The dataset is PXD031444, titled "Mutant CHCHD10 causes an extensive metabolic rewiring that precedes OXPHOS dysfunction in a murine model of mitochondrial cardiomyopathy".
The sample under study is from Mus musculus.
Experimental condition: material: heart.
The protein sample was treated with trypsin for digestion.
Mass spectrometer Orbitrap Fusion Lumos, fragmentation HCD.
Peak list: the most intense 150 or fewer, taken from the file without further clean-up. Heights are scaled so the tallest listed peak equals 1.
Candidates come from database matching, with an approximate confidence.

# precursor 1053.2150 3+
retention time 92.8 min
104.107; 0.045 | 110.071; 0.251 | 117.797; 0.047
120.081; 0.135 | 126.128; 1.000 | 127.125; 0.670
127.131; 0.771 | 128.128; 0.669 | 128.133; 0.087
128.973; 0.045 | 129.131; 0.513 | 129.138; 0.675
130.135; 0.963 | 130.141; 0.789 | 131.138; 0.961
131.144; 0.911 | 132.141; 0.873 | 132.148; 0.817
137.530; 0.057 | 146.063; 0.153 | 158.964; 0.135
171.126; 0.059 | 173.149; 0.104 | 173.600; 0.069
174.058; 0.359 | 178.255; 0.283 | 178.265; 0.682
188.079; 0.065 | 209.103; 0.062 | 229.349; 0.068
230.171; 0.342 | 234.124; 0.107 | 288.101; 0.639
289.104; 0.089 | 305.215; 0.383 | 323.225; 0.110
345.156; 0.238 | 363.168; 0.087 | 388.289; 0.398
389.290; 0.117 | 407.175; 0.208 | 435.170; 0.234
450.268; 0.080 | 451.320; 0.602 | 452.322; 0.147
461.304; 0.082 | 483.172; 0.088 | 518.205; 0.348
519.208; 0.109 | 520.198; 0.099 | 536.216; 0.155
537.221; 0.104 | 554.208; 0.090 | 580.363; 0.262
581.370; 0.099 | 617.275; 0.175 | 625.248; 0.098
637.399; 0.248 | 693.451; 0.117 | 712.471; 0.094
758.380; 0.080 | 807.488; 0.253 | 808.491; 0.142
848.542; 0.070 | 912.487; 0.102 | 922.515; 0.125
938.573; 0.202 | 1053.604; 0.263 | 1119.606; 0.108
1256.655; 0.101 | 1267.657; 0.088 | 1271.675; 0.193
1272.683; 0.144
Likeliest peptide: (+42.01)-MNFTVGFK(+304.21)PLLGDAHNM(+15.99)DNLEK(+304.21) - strong
Mass error: -0.0 ppm
Matched intensity: 79%
Bond coverage: 10 of 21
Protein match: Tripartite motif-containing protein 54 (Trim54, Q9ERP3)
Stretches of unproven order: V5-K8, P9-M17
Ions assigned:
imm(H)	110.07
imm(F)	120.08
tag reporter	126.13
tag reporter	127.13
tag reporter	127.13
tag reporter	128.13
tag reporter	128.13
tag reporter	129.13
tag reporter	129.14
tag reporter	130.14
tag reporter	130.14
tag reporter	131.14
tag reporter	131.14
tag reporter	132.14
tag reporter	132.15
a1	146.06
b1	174.06
int AH	209.10
b2	288.10
b2 isotope	289.10
cleaved tag	305.22
int NFT-H2O	345.16
int NFT	363.17
a3	407.18
b3	435.17
y1	451.32
y1 isotope	452.32
b4-H2O	518.21
b4-H2O isotope	519.21
b4	536.22
b4 isotope	537.22
y2	580.36
y2 isotope	581.37
b5-H2O	617.28
int GFK(+304.21)	637.40
y3	693.45
y4	807.49
y4 isotope	808.49
y5	922.52
y8-CH4SO	1256.66
b8	1271.68
b8 isotope	1272.68